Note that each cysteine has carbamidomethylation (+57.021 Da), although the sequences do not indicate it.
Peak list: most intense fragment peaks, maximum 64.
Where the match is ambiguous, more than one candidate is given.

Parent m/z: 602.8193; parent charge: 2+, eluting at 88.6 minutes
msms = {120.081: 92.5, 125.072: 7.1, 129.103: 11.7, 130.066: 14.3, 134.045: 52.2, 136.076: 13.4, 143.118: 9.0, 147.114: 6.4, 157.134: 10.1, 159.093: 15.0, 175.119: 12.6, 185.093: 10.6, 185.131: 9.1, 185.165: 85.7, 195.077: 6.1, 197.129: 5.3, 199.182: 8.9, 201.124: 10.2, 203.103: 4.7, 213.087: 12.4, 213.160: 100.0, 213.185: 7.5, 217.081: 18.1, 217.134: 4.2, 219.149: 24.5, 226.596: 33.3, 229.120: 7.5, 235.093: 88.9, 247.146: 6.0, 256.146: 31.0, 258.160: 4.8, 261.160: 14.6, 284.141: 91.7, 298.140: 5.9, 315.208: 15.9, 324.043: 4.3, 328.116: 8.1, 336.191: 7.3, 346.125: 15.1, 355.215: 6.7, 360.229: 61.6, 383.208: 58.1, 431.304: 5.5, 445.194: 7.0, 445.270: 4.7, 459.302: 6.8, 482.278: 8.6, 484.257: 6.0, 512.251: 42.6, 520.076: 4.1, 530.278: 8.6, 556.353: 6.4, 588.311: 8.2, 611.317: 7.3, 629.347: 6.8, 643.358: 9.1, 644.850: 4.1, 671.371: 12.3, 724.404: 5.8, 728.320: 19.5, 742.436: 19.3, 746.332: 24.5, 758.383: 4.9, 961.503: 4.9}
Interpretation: VLFVPWVETD
Match probability: 0.99
Close rivals: n/a
PTMs: none | Molecular formula: C59H85N11O16 | Monoisotopic mass: 1203.6176 Da | Mass error: +5.4 ppm | Share of listed intensity explained: 75% | Cleavage: one end was not made by the enzyme
Fragment assignments:
  134.045 y1+
  235.093 y2+
  746.332 y6+
  213.160 b2+
  360.229 b3+
  459.302 b4+
  556.353 b5+
  742.436 b6+
  217.081 y2-H2O+
  346.125 y3-H2O+
  445.194 y4-H2O+
  728.320 y6-H2O+
  185.165 a2+
  431.304 a4+
  197.129 int. VP
  201.124 int. VE-CO
  219.149 int. FV-CO
  229.120 int. VE
  247.146 int. FV
  256.146 int. PW-CO
  261.160 int. LF
  284.141 int. PW
  383.208 int. VPW
  482.278 int. VPWV
  512.251 int. PWVE
  530.278 int. FVPW
  120.081 imm F
  159.093 imm W

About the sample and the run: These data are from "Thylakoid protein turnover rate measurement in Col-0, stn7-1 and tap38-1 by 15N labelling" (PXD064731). The sample was obtained from Arabidopsis thaliana. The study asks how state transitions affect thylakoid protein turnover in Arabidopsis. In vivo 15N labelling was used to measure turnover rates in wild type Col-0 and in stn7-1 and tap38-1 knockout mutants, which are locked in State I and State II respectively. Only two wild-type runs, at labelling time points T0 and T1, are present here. Experimental condition: strain: Col-0; genotype: wild type; treatment: 15N metabolic labelling. The proteins underwent trypsin digestion. Spectra from Orbitrap Exploris 240, fragmentation method HCD.